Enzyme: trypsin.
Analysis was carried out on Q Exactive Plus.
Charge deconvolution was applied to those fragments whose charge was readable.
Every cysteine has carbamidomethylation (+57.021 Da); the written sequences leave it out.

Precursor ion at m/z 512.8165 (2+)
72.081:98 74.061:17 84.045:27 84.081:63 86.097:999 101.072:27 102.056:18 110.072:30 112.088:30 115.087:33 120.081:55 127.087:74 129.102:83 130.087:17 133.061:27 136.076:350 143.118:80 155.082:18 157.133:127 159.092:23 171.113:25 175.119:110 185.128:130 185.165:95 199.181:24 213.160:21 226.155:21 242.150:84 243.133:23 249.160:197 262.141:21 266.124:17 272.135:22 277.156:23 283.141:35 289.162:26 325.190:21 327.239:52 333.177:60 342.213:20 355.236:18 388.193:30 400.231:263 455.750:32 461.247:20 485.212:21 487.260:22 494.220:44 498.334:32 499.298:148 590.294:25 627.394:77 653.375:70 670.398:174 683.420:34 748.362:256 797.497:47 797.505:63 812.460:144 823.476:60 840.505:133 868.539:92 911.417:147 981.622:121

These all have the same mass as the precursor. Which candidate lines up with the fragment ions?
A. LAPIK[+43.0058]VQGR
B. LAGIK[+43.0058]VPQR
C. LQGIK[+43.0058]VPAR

The answer is B.

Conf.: very likely
Marked peaks: 175.119 (y1), 400.231 (y3), 499.298 (y4), 670.398 (y5), 840.505 (y7), 185.128 (b2), 242.150 (b3), 355.236 (b4), 653.375 (y5-NH3), 823.476 (y7-NH3), 157.133 (a2), 327.239 (a4), 143.118 (internal GI-CO), 171.113 (internal GI), 342.213 (internal GIK[+43.0058]), 72.081 (immonium V), 84.045 (immonium Q-NH3), 86.097 (immonium L/I), 101.072 (immonium Q), 112.088 (immonium R-NH3)